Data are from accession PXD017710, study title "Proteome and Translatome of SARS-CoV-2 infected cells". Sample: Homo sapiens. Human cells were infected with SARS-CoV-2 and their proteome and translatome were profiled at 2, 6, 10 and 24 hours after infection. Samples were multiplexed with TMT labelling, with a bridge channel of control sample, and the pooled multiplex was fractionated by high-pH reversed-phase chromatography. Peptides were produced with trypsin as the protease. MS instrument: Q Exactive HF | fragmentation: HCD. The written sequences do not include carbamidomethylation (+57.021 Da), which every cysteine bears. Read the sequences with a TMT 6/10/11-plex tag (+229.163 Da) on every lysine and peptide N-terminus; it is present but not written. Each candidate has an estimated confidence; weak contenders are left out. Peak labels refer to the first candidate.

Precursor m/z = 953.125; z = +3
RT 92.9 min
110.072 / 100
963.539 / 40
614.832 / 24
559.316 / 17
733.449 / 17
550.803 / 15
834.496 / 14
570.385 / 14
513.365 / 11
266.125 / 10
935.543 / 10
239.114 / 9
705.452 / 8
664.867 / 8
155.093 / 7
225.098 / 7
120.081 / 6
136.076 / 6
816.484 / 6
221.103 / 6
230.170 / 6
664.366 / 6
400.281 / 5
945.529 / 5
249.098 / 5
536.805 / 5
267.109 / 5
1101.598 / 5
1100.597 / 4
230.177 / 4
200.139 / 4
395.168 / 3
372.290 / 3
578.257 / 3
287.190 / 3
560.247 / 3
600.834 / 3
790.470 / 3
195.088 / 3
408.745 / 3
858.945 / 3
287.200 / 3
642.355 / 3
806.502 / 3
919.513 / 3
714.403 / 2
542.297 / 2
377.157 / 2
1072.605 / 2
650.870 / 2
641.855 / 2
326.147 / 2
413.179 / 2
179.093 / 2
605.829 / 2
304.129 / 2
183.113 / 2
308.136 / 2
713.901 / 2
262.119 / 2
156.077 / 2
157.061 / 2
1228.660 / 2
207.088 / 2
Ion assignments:
578.26,y5+
287.19,b1+
400.28,b2+
513.37,b3+
570.39,b4+
733.45,b5+
834.50,b6+
963.54,b7+
1100.60,b8+
550.80,b8++
1228.66,b9+
614.83,b9++
664.37,b10++
713.90,b11++
560.25,y5-H2O+
816.48,b6-H2O+
945.53,b7-H2O+
605.83,b9-H2O++
705.45,a5+
806.50,a6+
935.54,a7+
1072.61,a8+
207.09,internal HS-H2O
221.10,internal TH-H2O
225.10,internal HS
239.11,internal TH
249.10,internal EH-H2O
262.12,internal FN
266.13,internal HQ
267.11,internal EH
308.14,internal THS-H2O
326.15,internal THS
377.16,internal EHQ-H2O
395.17,internal EHQ
413.18,internal THSS
110.07,H immonium
120.08,F immonium
136.08,Y immonium
230.17,cleaved tag
664.87,b10++ iso1
714.40,b11++ iso1
1101.60,b8+ iso1
Candidate: GILGYTEHQVVSSDFNSDTHSSTF
Estimated confidence: confident
Modified residues: only the fixed ones
Formula: C122[13C]4H186N31[15N]O44
Share of listed intensity explained: 83%
Bonds covered: 12 of 23
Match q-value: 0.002
Protein match: Glyceraldehyde-3-phosphate dehydrogenase (GAPDH, P04406)
Position in protein: 272-295
Organism: Homo sapiens
Observed mass: 2856.353 Da
Residues whose order the peaks leave open: S12-T19, H20-F24